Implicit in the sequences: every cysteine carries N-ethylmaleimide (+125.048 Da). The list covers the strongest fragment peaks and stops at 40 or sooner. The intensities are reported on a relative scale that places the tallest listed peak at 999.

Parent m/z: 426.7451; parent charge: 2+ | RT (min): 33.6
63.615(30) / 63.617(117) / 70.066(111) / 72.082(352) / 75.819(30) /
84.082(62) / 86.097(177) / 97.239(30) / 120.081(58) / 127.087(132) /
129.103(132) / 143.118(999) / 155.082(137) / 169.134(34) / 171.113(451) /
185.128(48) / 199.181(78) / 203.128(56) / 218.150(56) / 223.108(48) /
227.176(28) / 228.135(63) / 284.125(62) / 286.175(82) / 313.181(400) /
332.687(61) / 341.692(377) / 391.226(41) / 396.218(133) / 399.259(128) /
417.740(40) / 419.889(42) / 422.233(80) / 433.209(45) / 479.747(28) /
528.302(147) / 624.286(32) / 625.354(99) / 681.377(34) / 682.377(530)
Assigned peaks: a2 143.118 | y6 682.377 | b2 171.113 | y5++ 313.181 | y6++ 341.692 | immonium V 72.082 | immonium L/I 86.097 | y4 528.302 | internal GP 155.082 | internal GP-CO 127.087 | y3 399.259 | immonium P 70.066 | y5 625.354 | y2 286.175 | b3 228.135 | internal GPE 284.125 | y6-H2O++ 332.687 | y1 185.128 | y7++ 391.226 | precursor-H2O++ 417.740
Potential peptides:
1) AVGPEITR[Label:13C(6)15N(4)] [very high]
Mods: a heavy SILAC label on R8; Molecular formula: C30[13C]6H63N7[15N]4O12; Precursor mass error: +1.9 ppm; Matched intensity: 79%; Cleavages seen: 7 of 7; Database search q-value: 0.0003; Source protein: Serine/threonine-protein phosphatase PP2A 65 kDa regulatory subunit (Pp2A-29B, P36179); Protein positions: 275-282; Taxon: Drosophila melanogaster; Neutral mass: 851.476 Da; Residues the ladder does not order: none

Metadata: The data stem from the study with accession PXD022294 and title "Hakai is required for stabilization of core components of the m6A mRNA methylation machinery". The sample comes from Drosophila melanogaster. Sample details: strain: S2R+; material: cells; silac mix: Hakai knockdown (heavy) vs lacZ control knockdown (light), forward. Digested with trypsin. Mass spectrometer Q Exactive Plus, fragmentation HCD.